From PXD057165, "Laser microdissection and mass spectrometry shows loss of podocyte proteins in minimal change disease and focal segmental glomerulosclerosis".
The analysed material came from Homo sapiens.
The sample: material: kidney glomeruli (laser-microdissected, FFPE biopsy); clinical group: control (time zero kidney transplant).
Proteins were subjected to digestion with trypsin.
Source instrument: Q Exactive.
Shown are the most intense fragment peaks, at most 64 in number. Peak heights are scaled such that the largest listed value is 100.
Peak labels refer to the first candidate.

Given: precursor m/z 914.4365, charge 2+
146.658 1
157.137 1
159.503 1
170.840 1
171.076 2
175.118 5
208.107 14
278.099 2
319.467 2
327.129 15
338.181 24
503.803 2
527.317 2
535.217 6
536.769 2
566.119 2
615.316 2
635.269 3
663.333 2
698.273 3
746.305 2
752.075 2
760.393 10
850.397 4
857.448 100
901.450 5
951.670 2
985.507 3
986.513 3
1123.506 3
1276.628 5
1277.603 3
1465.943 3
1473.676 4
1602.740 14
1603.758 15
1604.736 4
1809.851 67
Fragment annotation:
y(1)	175.118
y(2)	338.181
y(5)	663.333
y(6)	760.393
y(7)	857.448
y(8)	985.507
y(10)	1276.628
y(14)	1602.740
y(15)^2+	850.397
b(2)-18	208.107
b(6)-17	535.217
b(7)-17	698.273
b(14)-17	1473.676
int. PGGD	327.129
y(8) 13C	986.513
Putative peptide: QPPGGDYQQPPPLDYR, probability 0.99
Chemical formula: C82H118N22O26; Monoisotopic mass: 1826.8588 Da; Precursor mass error: -0.2 ppm; Explained intensity: 62%; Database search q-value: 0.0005; Source protein: Membrane-associated guanylate kinase, WW and PDZ domain-containing protein 2 (MAGI2, Q86UL8); Protein positions: 1100-1115; Organism: Homo sapiens; Observed mass: 1826.858 Da; Residues the ladder does not order: P3-D6, Y7-Q8, P12-D14